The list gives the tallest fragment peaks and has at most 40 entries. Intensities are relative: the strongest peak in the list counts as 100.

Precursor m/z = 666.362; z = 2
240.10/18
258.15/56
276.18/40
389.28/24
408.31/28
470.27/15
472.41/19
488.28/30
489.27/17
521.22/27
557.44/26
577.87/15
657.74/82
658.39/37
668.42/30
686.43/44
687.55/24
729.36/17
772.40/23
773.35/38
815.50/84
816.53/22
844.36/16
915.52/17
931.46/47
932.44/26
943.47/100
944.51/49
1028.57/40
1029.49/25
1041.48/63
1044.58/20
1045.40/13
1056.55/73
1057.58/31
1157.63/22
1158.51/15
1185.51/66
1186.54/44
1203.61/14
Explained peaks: 258.15 = y2-H2O, 276.18 = y2, 389.28 = y3, 408.31 = b7²⁺, 470.27 = b4, 472.41 = b8²⁺, 488.28 = y8²⁺, 557.44 = b5, 657.74 = prec-H2O²⁺, 668.42 = b6-H2O, 686.43 = b6, 687.55 = b6+i, 815.50 = b7, 816.53 = b7+i, 844.36 = y7-H2O, 915.52 = a8, 943.47 = b8, 944.51 = b8+i, 1044.58 = y9-H2O, 1045.40 = y9-H2O+i, 1056.55 = b9, 1057.58 = b9+i, 1157.63 = y10-H2O or a10, 1185.51 = b10, 1186.54 = b10+i
Best hit: RLSLSEEQLEK (very strong, 99%)
Elemental formula: C56H98N16O21 | Calculated mass: 1330.7092 Da | Backbone bonds with an ion: 8 of 10 | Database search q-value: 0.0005 | Precursor neutral mass: 1330.709 Da | Residues whose order the peaks leave open: R1-S3

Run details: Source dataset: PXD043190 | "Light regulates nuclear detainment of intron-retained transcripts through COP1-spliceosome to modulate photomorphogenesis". Organism of origin: Arabidopsis thaliana. Experimental condition: genotype: DCS6 overexpression (YFP tag); treatment: immunoprecipitation bait DCS6 (YFP tag). Peptides were produced with trypsin as the protease. MS2 spectra: HCD, acquired on Orbitrap Fusion. Expect fragment mass errors of up to 0.5 m/z.